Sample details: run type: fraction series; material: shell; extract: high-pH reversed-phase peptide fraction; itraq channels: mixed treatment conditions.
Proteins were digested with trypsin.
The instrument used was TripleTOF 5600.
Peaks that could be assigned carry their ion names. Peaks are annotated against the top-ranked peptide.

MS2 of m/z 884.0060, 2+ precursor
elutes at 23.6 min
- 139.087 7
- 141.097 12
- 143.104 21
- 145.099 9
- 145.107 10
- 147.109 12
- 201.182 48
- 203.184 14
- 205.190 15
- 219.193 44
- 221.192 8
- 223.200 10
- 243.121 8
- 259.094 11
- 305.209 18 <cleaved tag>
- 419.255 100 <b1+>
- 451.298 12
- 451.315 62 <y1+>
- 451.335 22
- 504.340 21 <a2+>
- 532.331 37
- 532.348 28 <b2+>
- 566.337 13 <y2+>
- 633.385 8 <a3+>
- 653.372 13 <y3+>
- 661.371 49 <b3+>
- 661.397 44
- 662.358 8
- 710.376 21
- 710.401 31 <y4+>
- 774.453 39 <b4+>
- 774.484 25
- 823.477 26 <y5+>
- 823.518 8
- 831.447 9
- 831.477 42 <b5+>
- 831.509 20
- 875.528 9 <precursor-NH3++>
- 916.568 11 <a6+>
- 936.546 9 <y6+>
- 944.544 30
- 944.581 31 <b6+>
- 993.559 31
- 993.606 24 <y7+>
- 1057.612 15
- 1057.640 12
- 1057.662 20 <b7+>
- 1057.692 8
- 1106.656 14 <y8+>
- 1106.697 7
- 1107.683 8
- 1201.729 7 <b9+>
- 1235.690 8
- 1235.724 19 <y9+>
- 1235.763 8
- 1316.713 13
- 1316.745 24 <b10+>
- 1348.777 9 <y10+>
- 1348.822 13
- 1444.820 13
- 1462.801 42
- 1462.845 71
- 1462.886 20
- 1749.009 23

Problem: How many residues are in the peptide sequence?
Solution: 11 amino acid residues.

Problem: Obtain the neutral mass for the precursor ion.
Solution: Evaluating 2 × (m/z − 1.00728) gives 1765.997 Da.

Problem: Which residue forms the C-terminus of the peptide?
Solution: That is lysine (K).

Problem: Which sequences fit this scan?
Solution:
#1 [+304.2054]-NIEIGIIGSDK[+304.2054] - 99%

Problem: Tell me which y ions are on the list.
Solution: y1, y2, y3, y4, y5, y6, y7, y8, y9 and y10.

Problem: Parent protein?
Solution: Proteasome alpha-type subunits domain-containing protein (Ahy_A07g036828, A0A445CH21), residues 287 to 297; the same sequence is also encoded elsewhere (other genes: 1).

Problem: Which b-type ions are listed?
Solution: b1, b2, b3, b4, b5, b6, b7, b9 and b10.

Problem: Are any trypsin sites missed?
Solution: No missed cleavages.